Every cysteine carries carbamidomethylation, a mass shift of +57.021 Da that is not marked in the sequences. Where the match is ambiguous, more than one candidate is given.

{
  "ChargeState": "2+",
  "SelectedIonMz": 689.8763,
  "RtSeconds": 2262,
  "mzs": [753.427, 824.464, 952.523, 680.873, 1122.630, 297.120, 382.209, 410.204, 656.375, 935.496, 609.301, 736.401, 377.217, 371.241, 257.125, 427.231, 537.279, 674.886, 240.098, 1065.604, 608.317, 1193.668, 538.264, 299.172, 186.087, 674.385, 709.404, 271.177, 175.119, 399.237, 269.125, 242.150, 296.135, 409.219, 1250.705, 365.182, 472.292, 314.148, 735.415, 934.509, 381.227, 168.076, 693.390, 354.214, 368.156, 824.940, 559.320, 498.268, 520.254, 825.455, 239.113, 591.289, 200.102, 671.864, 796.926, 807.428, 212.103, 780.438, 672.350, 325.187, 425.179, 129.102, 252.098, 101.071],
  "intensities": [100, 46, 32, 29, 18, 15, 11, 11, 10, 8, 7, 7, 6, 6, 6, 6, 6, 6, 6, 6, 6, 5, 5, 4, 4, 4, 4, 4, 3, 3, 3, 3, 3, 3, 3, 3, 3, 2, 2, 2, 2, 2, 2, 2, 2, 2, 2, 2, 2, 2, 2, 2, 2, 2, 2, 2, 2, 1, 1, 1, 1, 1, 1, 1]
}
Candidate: QGAGLQAPPSTPVR
Probability: 0.99
Mods: none; Calculated mass: 1377.7365 Da; Precursor error: +1.1 ppm; Cleavages seen: 11 of 13; Observed mass: 1377.738 Da
Fragment annotation: y(1) (175.119); y(3) (371.241); y(4) (472.292); y(5) (559.320); y(6) (656.375); y(7) (753.427); y(7)++ (377.217); y(8) (824.464); y(9) (952.523); y(10) (1065.604); y(11) (1122.630); y(12) (1193.668); b(2) (186.087); b(3) (257.125); b(4) (314.148); b(5) (427.231); y(3)-NH3 (354.214); y(7)-H2O (735.415); y(7)-NH3 (736.401); y(9)-H2O (934.509); y(9)-NH3 (935.496); b(2)-H2O (168.076); b(3)-H2O (239.113); b(3)-NH3 (240.098); b(4)-H2O (296.135); b(4)-NH3 (297.120); b(5)-H2O (409.219); b(5)-NH3 (410.204); b(6)-H2O (537.279); b(6)-NH3 (538.264); b(7)-H2O (608.317); b(7)-NH3 (609.301); a(1) (101.071); a(5) (399.237); prec-H2O++ (680.873); internal-QA (200.102); internal-LQ (242.150); internal-GLQ (299.172)

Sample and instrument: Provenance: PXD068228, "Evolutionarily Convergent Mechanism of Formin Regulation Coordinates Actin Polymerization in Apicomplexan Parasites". Sample species: Toxoplasma gondii ME49. Conditions of this sample: strain: ME49; extract: in-gel tryptic digest. The proteins underwent trypsin digestion. The spectra were recorded on Orbitrap Eclipse.